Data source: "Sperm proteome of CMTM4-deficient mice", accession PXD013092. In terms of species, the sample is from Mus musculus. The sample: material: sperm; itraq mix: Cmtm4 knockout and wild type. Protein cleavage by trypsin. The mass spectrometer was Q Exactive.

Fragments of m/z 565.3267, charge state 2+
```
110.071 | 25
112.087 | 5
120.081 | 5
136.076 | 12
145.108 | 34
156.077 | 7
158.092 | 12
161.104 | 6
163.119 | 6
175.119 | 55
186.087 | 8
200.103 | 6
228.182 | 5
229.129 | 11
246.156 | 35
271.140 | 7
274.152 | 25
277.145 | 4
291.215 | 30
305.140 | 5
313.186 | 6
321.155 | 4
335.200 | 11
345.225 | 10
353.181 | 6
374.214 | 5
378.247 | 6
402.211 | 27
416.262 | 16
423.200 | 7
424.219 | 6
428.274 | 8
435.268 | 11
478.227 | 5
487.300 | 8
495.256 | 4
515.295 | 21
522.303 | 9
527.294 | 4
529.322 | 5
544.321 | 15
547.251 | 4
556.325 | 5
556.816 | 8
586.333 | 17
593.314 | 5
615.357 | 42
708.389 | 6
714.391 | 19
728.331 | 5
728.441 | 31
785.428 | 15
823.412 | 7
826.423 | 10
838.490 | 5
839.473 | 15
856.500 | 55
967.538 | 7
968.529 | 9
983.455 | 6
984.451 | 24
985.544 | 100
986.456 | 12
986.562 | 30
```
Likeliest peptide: [+144.1021]-EQLAQAVAR (near certain)
Error: +1.4 ppm
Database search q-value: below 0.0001
Protein's organism: Mus musculus
Order not shown by the fragments: none
Fragment matches: 175.12 [y1]; 856.50 [y8]; 615.36 [y6]; 246.16 [y2]; 145.11 [cleaved tag]; 728.44 [y7]; 402.21 [b2]; 274.15 [b1]; 515.30 [b3]; 714.39 [b5]; 586.33 [b4]; 416.26 [y4]; 544.32 [y5]; 785.43 [b6]; 839.47 [y8-NH3]; 158.09 [y1-NH3]; 229.13 [y2-NH3]; 345.23 [y3]; 487.30 [a3]; 556.82 [precursor-NH3++]; 271.14 [internal AQA]; 313.19 [internal QLA]; 200.10 [internal AQ]; 374.21 [a2]; 556.33 [precursor-H2O++]; 112.09 [immonium R-NH3]; 527.29 [y5-NH3]